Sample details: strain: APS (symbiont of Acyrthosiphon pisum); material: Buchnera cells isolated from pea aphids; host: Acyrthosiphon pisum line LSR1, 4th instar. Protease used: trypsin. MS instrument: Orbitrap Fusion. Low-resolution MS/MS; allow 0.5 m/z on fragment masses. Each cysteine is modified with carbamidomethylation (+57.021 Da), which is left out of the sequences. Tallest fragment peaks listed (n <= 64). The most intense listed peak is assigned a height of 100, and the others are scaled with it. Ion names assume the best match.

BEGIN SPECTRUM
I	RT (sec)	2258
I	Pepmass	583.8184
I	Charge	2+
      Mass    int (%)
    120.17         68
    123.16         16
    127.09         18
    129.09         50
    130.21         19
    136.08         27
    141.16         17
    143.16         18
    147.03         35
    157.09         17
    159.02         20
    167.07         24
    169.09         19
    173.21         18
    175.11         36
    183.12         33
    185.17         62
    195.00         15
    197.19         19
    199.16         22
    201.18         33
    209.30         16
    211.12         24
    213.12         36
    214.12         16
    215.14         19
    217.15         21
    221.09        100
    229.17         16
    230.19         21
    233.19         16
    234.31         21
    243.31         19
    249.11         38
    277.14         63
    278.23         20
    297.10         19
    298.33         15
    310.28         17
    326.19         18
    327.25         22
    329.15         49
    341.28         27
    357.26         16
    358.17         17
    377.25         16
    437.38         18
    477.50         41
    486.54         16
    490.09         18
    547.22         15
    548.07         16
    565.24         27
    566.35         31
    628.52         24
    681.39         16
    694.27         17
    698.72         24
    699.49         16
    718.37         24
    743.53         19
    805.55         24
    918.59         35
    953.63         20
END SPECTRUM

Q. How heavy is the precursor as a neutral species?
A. 1165.622 Da, found by subtracting 1.00728 from the m/z and multiplying the difference by 2.

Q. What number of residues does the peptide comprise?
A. Peptide length = 10 residues.

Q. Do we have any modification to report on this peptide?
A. None to report.

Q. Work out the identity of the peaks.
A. y1 +K (147.03); y3 +ET (377.25); y4 +I (490.09); y6 +LD (718.37); y7 +S (805.55); y8 +I (918.59); b2 +TF (249.11); y1-18 (129.09); y2-18 (230.19); a2 (221.09); F immonium (120.17)

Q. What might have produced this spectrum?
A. TFISLDIETK - high

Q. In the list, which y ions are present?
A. y1, y3, y4, y6, y7 and y8.

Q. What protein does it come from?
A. DNA-directed RNA polymerase subunit beta (rpoB, P57146), residues 978 to 987.

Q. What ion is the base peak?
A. The m/z 221.09 peak is a2, meaning the first 2 residues (TF), charge 1+, minus CO.